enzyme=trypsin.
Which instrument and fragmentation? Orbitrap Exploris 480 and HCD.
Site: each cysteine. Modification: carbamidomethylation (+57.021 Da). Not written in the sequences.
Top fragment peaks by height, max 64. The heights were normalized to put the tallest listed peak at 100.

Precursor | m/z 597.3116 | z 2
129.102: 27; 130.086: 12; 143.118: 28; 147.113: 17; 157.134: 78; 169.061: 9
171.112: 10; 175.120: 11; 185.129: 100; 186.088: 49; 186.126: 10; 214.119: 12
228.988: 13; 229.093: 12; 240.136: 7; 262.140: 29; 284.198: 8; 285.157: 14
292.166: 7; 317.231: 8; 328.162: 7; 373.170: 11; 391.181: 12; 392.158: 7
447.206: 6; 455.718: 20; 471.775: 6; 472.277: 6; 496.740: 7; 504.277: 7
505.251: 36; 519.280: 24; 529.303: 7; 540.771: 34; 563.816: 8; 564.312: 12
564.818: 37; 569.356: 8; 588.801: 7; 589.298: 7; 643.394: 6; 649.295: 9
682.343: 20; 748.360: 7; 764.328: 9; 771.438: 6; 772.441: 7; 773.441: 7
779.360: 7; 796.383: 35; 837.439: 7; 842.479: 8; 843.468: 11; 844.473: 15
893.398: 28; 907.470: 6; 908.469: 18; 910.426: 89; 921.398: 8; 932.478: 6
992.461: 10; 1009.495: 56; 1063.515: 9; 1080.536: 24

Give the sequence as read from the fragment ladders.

The precursor's neutral mass is 1192.609 Da, given m/z 597.3116 and charge 2+.

y ions in order from the C-terminus, measured from water plus a proton (19.018):
y1 147.113: +128.095 = K
y2 262.140: +115.027 = D
y3 391.181: +129.041 = E
y4 519.280: +128.099 = K
y5 682.343: +163.063 = Y
y6 796.383: +114.040 = N
y7 910.426: +114.043 = N
y8 1009.495: +99.069 = V
y9 1080.536: +71.041 = A
Subtract the last y ion from the whole peptide (MH+): 113.08 = L/I

b series, read from the N-terminus, beginning at a proton (1.007):
b2 185.129: +184.122 = a gap that may be A + L/I (this step gives no order)
b3 284.198: +99.069 = V
b? 932.478: +648.280 = a stretch of undetermined residues
Delta (MH+ - H2O - last b): 243.13 = a gap that may be D + K, or R + S (this step gives no order)

The match is LAVNNYKEDK (calculated mass 1192.609 Da). Caveat: nothing in these steps tells L from I.

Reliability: 0.99
Identified fragments: 185.129 (b2) | 910.426 (y7) | 157.134 (a2) | 1009.495 (y8) | 505.251 (y8(2+)) | 796.383 (y6) | 540.771 (y9(2+)) | 262.140 (y2) | 893.398 (y7-17) | 143.118 (int(AV-28)) | 129.102 (y1-18) | 1080.536 (y9) | 519.280 (y4) | 455.718 (y7(2+)) | 682.343 (y5) | 147.113 (y1) | 285.157 (int(AVN)) | 214.119 (int(VN)) | 130.086 (y1-17) | 391.181 (y3) | 229.093 (int(NN)) | 373.170 (y3-18) | 992.461 (y8-17) | 171.112 (int(AV)) | 1063.515 (y9-17) | 284.198 (b3) | 328.162 (int(VNN)) | 589.298 (p-17(2+) 13C) | 496.740 (y8-17(2+)) | 588.801 (p-17(2+)) | 392.158 (int(NNY)) | 779.360 (y6-17) | 292.166 (int(YK)) | 932.478 (b8) | 447.206 (y7-17(2+))